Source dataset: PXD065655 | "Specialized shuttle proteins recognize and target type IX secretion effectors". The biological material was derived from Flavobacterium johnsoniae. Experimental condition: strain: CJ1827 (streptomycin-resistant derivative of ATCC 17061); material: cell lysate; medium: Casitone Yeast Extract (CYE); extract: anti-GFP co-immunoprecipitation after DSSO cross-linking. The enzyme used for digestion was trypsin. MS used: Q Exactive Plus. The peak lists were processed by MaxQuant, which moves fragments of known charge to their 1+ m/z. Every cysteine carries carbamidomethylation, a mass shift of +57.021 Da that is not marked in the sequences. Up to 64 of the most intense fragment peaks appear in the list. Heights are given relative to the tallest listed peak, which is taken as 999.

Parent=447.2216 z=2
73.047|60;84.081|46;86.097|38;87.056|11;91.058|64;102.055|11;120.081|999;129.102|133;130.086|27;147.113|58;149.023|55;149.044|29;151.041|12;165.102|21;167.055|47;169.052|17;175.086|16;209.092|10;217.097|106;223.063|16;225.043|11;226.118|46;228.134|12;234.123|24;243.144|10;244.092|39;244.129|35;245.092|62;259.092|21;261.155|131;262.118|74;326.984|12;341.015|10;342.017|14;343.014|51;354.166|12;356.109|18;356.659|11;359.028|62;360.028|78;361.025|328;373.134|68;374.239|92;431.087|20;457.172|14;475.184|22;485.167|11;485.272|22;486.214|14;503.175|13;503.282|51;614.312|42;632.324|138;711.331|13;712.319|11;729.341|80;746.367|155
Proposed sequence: FNEELNK
Confidence: 99%
Molecular formula: C39H60N10O14 | Theoretical neutral mass: 892.4290 Da | Share of listed intensity explained: 66% | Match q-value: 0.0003 | Species: Flavobacterium johnsoniae | Observed mass: 892.429 Da | Order not fixed by the main ion series: none
What each peak is:
84.081,immonium K-NH3
86.097,immonium L/I
87.056,immonium N
102.055,immonium E
120.081,immonium F
129.102,y1-H2O
130.086,y1-NH3
147.113,y1
228.134,int LN
234.123,a2
243.144,y2-H2O
244.092,int NE
244.129,y2-NH3
245.092,b2-NH3
259.092,int EE
261.155,y2
262.118,b2
373.134,int NEE
374.239,y3
485.272,y4-H2O
503.175,b4-NH3
503.282,y4
614.312,y5-H2O
632.324,y5
729.341,y6-NH3
746.367,y6